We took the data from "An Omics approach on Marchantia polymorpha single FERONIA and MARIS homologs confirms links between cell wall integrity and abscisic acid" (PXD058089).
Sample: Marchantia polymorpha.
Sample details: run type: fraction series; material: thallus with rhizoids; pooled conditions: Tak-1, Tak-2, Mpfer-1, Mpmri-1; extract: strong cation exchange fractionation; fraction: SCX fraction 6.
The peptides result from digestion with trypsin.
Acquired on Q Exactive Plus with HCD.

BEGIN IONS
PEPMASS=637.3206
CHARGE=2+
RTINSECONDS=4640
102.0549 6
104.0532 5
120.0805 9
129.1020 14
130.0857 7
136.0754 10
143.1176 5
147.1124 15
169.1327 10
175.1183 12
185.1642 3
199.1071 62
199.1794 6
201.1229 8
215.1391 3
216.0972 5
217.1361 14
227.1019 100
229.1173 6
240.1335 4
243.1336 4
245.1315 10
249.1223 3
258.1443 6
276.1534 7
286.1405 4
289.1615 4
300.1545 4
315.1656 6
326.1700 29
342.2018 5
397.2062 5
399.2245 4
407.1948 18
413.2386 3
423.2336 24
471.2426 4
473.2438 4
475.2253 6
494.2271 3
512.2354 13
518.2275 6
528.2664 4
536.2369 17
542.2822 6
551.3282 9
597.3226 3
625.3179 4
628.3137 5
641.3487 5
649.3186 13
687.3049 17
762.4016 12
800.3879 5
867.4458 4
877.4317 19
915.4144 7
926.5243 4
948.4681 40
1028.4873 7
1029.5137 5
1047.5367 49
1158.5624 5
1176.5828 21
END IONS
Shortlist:
- PEVADIIEMEK [almost certain, 99%]
Calculated mass: 1272.6272 Da
Matched intensity: 72%
Bonds covered: 10 of 10
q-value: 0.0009
Protein: Serine hydroxymethyltransferase (AXG93_3384s1220, A0A176WEH5)
Position in protein: 67-77
Taxon: Marchantia polymorpha
Peak identities:
b2 227.1019
a2 199.1071
y9 1047.5367
y8 948.4681
b3 326.1700
y10 1176.5828
y7 877.4317
y3 407.1948
y4 536.2369
y1 147.1124
y1-H2O 129.1020
y5 649.3186
b5 512.2354
y6 762.4016
int. EV-CO 201.1229
y1-NH3 130.0857
y2 276.1534
imm E 102.0549
y4-H2O 518.2275
int. EV 229.1173
y2-H2O 258.1443
b4 397.2062
imm M 104.0532
int. DII 342.2018
y10-H2O 1158.5624
p-H2O²⁺ 628.3137
b6 625.3179
int. IE 243.1336
b8 867.4458
int. EVA 300.1545
int. DIIE 471.2426
int. VAD 286.1405
int. VADI 399.2245
int. IE-CO 215.1391
b5-H2O 494.2271
a6 597.3226
int. ADII 413.2386